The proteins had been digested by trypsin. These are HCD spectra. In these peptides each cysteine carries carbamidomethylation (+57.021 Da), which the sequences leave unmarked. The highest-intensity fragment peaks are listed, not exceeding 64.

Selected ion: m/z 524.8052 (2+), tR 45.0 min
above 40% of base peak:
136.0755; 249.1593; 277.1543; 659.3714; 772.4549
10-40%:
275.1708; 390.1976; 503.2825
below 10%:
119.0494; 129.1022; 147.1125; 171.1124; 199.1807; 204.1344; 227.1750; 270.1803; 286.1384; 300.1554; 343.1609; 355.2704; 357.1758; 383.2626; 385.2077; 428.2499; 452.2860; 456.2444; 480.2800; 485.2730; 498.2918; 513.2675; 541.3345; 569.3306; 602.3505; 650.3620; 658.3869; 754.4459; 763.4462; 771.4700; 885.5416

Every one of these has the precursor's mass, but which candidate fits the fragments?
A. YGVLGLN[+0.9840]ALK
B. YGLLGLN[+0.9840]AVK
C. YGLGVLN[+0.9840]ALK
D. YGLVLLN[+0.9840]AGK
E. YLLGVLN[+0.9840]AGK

Answer: E

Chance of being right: 99%
Peak labels: 129.1022 y1-H2O, 136.0755 imm. Y, 147.1125 y1, 171.1124 internal LG, 199.1807 internal LL-CO, 204.1344 y2, 227.1750 internal LL, 249.1593 a2, 270.1803 internal LGV, 275.1708 y3, 277.1543 b2, 300.1554 internal LN[+0.9840]A, 357.1758 internal LN[+0.9840]AG, 383.2626 internal LLGV, 385.2077 internal GVLN[+0.9840], 390.1976 y4, 503.2825 y5, 602.3505 y6, 659.3714 y7, 772.4549 y8, 885.5416 y9